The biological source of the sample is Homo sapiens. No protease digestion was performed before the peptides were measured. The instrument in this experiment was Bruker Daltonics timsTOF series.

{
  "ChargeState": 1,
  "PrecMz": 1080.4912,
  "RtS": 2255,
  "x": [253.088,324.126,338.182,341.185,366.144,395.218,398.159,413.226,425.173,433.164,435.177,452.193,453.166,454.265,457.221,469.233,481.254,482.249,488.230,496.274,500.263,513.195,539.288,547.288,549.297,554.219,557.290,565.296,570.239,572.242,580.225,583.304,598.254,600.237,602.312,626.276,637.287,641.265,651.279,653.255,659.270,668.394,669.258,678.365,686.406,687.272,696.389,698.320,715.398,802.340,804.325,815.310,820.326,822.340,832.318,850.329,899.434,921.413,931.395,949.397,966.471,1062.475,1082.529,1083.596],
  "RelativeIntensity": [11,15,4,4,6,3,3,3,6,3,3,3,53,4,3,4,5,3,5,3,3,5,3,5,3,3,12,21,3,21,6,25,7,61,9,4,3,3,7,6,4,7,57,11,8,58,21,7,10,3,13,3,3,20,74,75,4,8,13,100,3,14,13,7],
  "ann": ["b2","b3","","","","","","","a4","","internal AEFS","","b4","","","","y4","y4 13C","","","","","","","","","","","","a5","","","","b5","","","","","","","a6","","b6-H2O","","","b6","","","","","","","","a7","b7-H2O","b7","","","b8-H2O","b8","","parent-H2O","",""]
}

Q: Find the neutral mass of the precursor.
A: With 1.00728 as the proton mass, (m/z − 1.00728) × 1 = 1079.484 Da.

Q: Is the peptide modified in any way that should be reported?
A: The answer is no.

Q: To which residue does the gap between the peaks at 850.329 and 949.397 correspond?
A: Subtraction gives 99.068, which matches the residue mass of valine (V) (99.068).

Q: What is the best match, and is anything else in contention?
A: DHAEFSYVL
Probability: 0.99

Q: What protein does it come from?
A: Focadhesin (FOCAD, Q5VW36), residues 77 to 85.

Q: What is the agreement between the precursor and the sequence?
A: Computed m/z 1080.4997, giving -7.8 ppm error.

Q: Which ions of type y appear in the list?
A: y4.

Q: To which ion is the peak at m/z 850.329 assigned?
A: Ion b7 is the peak at m/z 850.329: the first 7 residues (DHAEFSY), charge 1+.